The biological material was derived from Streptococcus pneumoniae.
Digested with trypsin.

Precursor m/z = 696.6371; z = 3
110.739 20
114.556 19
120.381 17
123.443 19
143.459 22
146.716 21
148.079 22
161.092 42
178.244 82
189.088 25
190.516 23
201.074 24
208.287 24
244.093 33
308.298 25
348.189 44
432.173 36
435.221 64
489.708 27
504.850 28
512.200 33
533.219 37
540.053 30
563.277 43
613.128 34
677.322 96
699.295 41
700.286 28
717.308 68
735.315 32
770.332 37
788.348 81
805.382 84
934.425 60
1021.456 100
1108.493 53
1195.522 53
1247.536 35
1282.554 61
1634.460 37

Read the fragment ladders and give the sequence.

Precursor at m/z 696.6371 and 3+, hence neutral mass 2086.889 Da.

y series, read from the C-terminus, beginning at water plus a proton (19.018):
y(n) 348.189: +329.171 = an unread stretch
y(n) 435.221: +87.032 = S
y(n) 563.277: +128.056 = Q
y(n) 677.322: +114.045 = N
y(n) 805.382: +128.060 = Q
y(n) 934.425: +129.043 = E
y(n) 1021.456: +87.031 = S
y(n) 1108.493: +87.037 = S
y(n) 1195.522: +87.029 = S
y(n) 1282.554: +87.032 = S
Subtracting the last y ion from MH+: 805.34 = an unread stretch

Take a proton (1.007) as the start and read the b series from the N-terminus:
b2 189.088: +188.081 = possibly G + M, or S + T (order not shown)
b4 432.173: +243.085 = possibly D + Q, or E + N, or G + W (order not shown)
b5 533.219: +101.046 = T
b7 735.315: +202.096 = possibly A + M, or C + V, or T + T (order not shown)

Between the cleavages of b 735.315 and y 1282.554, by the precursor mass: 71.04 = A

These steps get as far as [188.081][243.085]T[202.096]ASSSSEQNQS[329.171], leaving the gaps open.

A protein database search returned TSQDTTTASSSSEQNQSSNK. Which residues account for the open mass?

TS accounts for the 188.081 gap (calc. 188.080).
QD accounts for the 243.085 gap (calc. 243.086).
TT accounts for the 202.096 gap (calc. 202.095).
SNK accounts for the 329.171 gap (calc. 329.170).
Its calculated mass is 2086.889 Da, and the precursor gives 2086.889.

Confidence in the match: high, 99%
Assignments: 1021.46: y9 | 677.32: y6 | 805.38: y7 | 788.35: b8-H2O | 717.31: b7-H2O | 435.22: y4 | 1282.55: y12 | 934.43: y8 | 1195.52: y11 | 1108.49: y10 | 348.19: y3 | 563.28: y5 | 161.09: a2 | 533.22: b5 | 432.17: b4 | 244.09: internal-QD | 735.32: b7 | 189.09: b2